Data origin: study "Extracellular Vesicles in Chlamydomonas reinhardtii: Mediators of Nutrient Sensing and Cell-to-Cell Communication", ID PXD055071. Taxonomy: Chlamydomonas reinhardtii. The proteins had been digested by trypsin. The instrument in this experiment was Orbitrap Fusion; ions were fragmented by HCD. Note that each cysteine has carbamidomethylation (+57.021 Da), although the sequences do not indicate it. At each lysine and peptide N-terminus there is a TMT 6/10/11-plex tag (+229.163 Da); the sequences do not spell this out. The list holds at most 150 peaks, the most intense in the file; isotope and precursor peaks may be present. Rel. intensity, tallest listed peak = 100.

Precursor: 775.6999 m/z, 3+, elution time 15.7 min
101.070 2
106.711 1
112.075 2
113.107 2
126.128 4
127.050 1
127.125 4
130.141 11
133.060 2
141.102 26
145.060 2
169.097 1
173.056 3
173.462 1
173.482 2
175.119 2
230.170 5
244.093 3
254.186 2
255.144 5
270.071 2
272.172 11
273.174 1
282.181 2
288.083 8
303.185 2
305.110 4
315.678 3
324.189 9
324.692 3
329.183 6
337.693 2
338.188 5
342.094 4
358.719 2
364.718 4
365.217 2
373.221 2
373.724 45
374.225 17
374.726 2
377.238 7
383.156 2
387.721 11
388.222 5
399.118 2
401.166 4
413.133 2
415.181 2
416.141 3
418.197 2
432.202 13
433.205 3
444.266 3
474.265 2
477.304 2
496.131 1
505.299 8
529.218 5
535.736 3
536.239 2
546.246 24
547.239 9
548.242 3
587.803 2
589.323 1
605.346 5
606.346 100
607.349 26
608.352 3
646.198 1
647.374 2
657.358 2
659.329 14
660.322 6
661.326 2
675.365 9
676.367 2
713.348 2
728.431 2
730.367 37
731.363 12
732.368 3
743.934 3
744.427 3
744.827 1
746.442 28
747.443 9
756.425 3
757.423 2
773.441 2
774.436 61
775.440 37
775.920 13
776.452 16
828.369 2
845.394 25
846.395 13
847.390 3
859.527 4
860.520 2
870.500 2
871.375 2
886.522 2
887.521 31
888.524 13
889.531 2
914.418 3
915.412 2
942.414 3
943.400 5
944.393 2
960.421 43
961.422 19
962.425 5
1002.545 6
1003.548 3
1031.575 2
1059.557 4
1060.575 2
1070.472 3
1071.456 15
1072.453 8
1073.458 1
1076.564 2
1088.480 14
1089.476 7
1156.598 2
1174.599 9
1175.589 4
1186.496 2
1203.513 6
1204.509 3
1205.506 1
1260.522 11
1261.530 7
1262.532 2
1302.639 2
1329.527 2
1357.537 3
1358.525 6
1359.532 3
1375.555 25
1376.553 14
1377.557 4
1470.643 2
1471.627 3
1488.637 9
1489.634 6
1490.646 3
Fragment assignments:
- 175.119: y1 +R
- 272.172: y2 +P
- 432.202: y3 +C
- 546.246: y4 +N
- 659.329: y5 +I
- 730.367: y6 +A
- 845.394: y7 +D
- 960.421: y8 +N(deam)
- 1088.480: y9 +Q
- 1203.513: y10 +D
- 1260.522: y11 +G
- 377.238: b1 +F
- 505.299: b2 +Q
- 255.144: y2-NH3
- 529.218: y4-NH3
- 828.369: y7-NH3
- 942.414: y8-H2O
- 943.400: y8-NH3
- 1070.472: y9-H2O
- 1071.456: y9-NH3
- 535.736: y9-H2O(2+)
- 1357.537: y12-NH3
- 675.365: b4-CH4SO
- 774.436: b5-CH4SO
- 887.521: b6-CH4SO
- 477.304: a2
- 415.181: int N(deam)DAI
- 416.141: int GDQN(deam)
- 101.070: imm Q
- 230.170: cleaved tag
- 126.128: reporter
- 127.125: reporter
- 130.141: reporter
- 273.174: y2+i
- 433.205: y3+i
- 536.239: y9-H2O(2+)+i
- 676.367: b4-CH4SO+i
- 775.440: b5-CH4SO+i
- 846.395: y7+i
- 888.524: b6-CH4SO+i
- 889.531: b6-CH4SO+2i
- 961.422: y8+i
- 962.425: y8+2i
- 1072.453: y9-NH3+i
- 1073.458: y9-NH3+2i
- 1089.476: y9+i
- 1204.509: y10+i
- 1205.506: y10+2i
- 1261.530: y11+i
- 1262.532: y11+2i
Possible sequences: {"FQM(ox)SVINGDQN(deam)DAINCPR": 0.99}
Mods: oxidation on M3 and deamidation on N11; Formula: C93[13C]4H154N27[15N]O34S2; Intensity explained: 46%; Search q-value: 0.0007; Residues whose order the peaks leave open: M3-N7